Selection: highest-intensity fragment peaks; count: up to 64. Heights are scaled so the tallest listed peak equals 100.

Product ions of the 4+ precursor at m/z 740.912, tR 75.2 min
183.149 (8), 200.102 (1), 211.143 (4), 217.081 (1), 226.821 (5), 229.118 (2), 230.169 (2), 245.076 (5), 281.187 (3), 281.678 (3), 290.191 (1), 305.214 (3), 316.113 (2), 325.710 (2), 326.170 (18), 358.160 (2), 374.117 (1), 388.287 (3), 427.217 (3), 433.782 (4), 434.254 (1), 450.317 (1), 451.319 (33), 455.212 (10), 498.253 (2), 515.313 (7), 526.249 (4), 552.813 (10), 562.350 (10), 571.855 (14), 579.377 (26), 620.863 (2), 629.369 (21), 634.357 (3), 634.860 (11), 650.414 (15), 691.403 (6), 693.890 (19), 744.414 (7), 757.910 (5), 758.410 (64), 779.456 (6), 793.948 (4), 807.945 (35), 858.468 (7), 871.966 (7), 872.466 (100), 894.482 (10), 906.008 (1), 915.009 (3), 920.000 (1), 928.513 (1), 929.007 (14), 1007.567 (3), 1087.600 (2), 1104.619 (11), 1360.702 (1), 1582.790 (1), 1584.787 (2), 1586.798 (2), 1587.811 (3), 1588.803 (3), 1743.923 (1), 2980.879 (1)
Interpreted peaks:
183.149,int(IP-CO)
200.102,int(AQ)
211.143,int(IP)
217.081,int(DE-CO)
229.118,int(ID)
245.076,int(DE)
281.678,y2-NH3²⁺
290.191,y2²⁺
305.214,whole tag
316.113,int(DEA)
325.710,y3²⁺
326.170,int(PLD)
358.160,int(IDE)
374.117,int(DEE)
433.782,b2²⁺
434.254,b1
451.319,y1
455.212,int(PLDE)
515.313,b3²⁺
526.249,int(PLDEA)
552.813,y7²⁺
562.350,y2-NH3
571.855,b4²⁺
579.377,y2
629.369,b5²⁺
650.414,y3
693.890,b6²⁺
758.410,b7²⁺
779.456,y4
807.945,b8²⁺
872.466,b9²⁺
894.482,y5
920.000,b10-H2O²⁺
929.007,b10²⁺
1007.567,y6
1087.600,y7-NH3
1104.619,y7
1743.923,b9
Top hit: (tmtpro)-EK(tmtpro)YIDEEVEIPLDEAQK(tmtpro) 99%
Modifications: a TMTpro tag on the N-terminus, a TMTpro tag on K2 and a TMTpro tag on K17
Bonds covered: 16 of 16
Protein: Transcription termination/antitermination protein NusA (nusA, Q6MMS7)
Observed mass: 2959.619 Da

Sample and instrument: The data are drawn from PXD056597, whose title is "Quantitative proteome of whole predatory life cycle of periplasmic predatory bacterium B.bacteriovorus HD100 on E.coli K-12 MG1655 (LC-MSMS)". Taxon: Bdellovibrio bacteriovorus HD100. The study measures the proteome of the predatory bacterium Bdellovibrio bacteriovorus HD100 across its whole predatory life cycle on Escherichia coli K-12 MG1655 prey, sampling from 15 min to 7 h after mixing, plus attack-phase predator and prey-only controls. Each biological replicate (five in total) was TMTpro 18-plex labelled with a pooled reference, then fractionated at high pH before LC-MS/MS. Sample conditions: strain: HD100 and K-12 MG1655; material: cell pellet; genotype: wild type; medium: Ca/HEPES buffer. The proteins were cleaved with trypsin. Spectra were acquired on Orbitrap Fusion Lumos.